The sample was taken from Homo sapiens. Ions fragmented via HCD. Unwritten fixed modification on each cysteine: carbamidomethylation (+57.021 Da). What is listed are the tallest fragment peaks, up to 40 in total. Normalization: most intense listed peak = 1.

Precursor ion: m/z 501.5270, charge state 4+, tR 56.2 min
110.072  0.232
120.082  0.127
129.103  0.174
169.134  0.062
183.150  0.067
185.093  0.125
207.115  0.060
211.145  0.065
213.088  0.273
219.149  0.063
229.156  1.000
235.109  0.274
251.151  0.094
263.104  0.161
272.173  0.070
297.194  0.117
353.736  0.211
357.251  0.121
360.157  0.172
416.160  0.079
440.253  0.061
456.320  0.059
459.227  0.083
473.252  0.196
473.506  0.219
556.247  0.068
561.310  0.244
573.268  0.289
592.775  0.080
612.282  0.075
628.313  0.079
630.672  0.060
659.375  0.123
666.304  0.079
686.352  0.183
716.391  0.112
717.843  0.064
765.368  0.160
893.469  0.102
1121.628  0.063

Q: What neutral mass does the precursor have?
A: 2002.079 Da, the result of (m/z minus 1.00728) times 4.

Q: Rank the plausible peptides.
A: LPDFVNPVHYDLHVKPL
Chance of being right: 99%
Competing matches: none

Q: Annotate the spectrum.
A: 229.16 y2, 357.25 y3, 456.32 y4, 297.19 y5²⁺, 353.74 y6²⁺, 561.31 y9²⁺, 659.38 y11²⁺, 716.39 y12²⁺, 630.67 y16³⁺, 473.25 y16⁴⁺, 211.15 b2, 686.35 b6, 183.15 a2, 185.09 internal-PD-CO, 213.09 internal-PD, 235.11 internal-DF-CO, 251.15 internal-LH, 263.10 internal-DF, 360.16 internal-PDF, 416.16 internal-HYD, 459.23 internal-PDFV, 573.27 internal-PDFVN, 612.28 internal-PVHYD, 110.07 imm H, 120.08 imm F, 473.51 y16⁴⁺ 13C